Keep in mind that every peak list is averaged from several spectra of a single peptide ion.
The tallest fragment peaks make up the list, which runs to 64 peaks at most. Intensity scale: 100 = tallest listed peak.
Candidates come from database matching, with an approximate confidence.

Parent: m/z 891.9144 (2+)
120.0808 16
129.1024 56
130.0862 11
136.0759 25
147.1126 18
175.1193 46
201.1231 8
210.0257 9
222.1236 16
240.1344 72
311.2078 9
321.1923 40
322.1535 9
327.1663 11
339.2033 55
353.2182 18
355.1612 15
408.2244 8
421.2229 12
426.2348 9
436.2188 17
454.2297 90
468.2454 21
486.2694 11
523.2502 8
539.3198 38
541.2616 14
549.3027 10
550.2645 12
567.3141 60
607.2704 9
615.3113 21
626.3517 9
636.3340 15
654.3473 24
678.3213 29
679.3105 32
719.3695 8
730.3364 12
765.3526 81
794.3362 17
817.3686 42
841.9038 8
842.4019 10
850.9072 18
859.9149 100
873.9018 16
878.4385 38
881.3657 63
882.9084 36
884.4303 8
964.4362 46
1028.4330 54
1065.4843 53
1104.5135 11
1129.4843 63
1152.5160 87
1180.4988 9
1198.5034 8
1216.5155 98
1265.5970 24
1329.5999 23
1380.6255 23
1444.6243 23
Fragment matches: 175.1193 -> y1+ | 322.1535 -> y2+ | 421.2229 -> y3+ | 550.2645 -> y4+ | 679.3105 -> y5+ | 794.3362 -> y6+ | 881.3657 -> y7+ | 1028.4330 -> y8+ | 1129.4843 -> y9+ | 1216.5155 -> y10+ | 1329.5999 -> y11+ | 1444.6243 -> y12+ | 240.1344 -> b2+ | 339.2033 -> b3+ | 454.2297 -> b4+ | 567.3141 -> b5+ | 654.3473 -> b6+ | 1104.5135 -> b10+ | 486.2694 -> y4-CH4SO+ | 615.3113 -> y5-CH4SO+ | 730.3364 -> y6-CH4SO+ | 817.3686 -> y7-CH4SO+ | 964.4362 -> y8-CH4SO+ | 1065.4843 -> y9-CH4SO+ | 1152.5160 -> y10-CH4SO+ | 1198.5034 -> y10-H2O+ | 1265.5970 -> y11-CH4SO+ | 1380.6255 -> y12-CH4SO+ | 222.1236 -> b2-H2O+ | 321.1923 -> b3-H2O+ | 436.2188 -> b4-H2O+ | 549.3027 -> b5-H2O+ | 636.3340 -> b6-H2O+ | 311.2078 -> a3+ | 426.2348 -> a4+ | 539.3198 -> a5+ | 626.3517 -> a6+ | 859.9149 -> precursor-CH4SO++ | 882.9084 -> precursor-H2O++ | 201.1231 -> internal LS | 120.0808 -> imm. F
Top hit: Q[Gln->pyro-Glu]KVDLSTFSDEEVM[Oxidation]R
Conf.: confident, 99%
Not ruled out: none in contention
Modified residues: cyclisation to pyroglutamate on Q1 and oxidation on M14 | Molecular formula: C75H119N19O29S | Calculated monoisotopic mass: 1781.8142 Da | Share of listed intensity explained: 76% | Order taken from the database: Q1-K2

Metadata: organism=Escherichia coli. Peptide fragmentation: HCD.